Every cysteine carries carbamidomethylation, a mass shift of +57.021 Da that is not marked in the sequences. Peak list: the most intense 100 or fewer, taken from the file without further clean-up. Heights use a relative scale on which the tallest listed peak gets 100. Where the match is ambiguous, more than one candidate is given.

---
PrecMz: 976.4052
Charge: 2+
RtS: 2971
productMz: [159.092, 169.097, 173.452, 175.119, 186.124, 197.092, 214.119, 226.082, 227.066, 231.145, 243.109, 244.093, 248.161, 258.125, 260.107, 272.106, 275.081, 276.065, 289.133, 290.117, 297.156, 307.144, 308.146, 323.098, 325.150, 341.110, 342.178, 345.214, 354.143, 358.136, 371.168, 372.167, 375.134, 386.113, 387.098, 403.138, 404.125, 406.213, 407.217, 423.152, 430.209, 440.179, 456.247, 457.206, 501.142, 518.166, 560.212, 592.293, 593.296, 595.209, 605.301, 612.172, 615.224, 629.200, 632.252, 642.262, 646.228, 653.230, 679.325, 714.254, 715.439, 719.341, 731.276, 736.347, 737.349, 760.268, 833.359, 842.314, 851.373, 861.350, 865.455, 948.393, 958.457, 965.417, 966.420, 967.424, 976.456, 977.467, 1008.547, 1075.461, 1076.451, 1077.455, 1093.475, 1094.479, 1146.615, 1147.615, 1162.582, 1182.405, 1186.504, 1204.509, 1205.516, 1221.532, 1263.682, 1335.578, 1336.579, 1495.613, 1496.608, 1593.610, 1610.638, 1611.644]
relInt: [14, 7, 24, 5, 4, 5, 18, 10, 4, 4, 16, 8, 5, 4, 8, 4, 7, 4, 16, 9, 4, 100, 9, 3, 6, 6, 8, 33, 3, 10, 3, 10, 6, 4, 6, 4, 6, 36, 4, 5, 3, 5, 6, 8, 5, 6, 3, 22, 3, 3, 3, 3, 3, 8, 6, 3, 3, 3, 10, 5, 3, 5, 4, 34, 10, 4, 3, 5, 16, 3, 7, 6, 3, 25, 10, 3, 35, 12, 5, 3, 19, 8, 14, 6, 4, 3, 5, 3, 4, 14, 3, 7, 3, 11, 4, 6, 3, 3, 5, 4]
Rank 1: VNQDCNQQNDGSWVCK (confidence 0.99)
Formula: C77H118N26O30S2; Theoretical neutral mass: 1950.7949 Da; Precursor mass error: +0.5 ppm; Matched intensity: 66%; Organism: Fusobacterium nucleatum; Order taken from the database: V1-N2, C15-K16
Marked peaks:
159.092: imm W
186.124: a2
197.092: b2-NH3
214.119: b2
243.109: int NQ
244.093: int QD
260.107: int VC
275.081: int CN
276.065: int DC
289.133: y2-H2O
290.117: y2-NH3
307.144: y2
308.146: y2 13C
325.150: b3-NH3
342.178: b3
358.136: int NQD
371.168: int NQQ
403.138: int CNQ
404.125: int QDC
406.213: y3
407.217: y3 13C
430.209: int GSWV
440.179: b4-NH3
457.206: b4
518.166: int NQDC
592.293: y4
593.296: y4 13C
679.325: y5
714.254: b6-NH3
731.276: b6
736.347: y6
737.349: y6 13C
833.359: y7-H2O
842.314: b7-NH3
851.373: y7
948.393: y8-NH3
965.417: y8
966.420: y8 13C
967.424: y8 13C2
1075.461: y9-H2O
1076.451: y9-NH3
1077.455: y9-NH3 13C
1093.475: y9
1094.479: y9 13C
1204.509: y10-NH3
1205.516: y10-NH3 13C
1221.532: y10
1335.578: y11
1336.579: y11 13C
1495.613: y12
1496.608: y12 13C
1593.610: y13-NH3
1610.638: y13
1611.644: y13 13C

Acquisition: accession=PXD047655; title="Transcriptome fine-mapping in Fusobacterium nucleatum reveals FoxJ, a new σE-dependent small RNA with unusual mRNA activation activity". The analysed material came from Fusobacterium nucleatum subsp. nucleatum ATCC 23726. Sample details: strain: ATCC 23726; material: cells; genome: NZ_CP028109.1. Digest: trypsin. The fragmentation method was HCD, and the measurements were made on Orbitrap Fusion.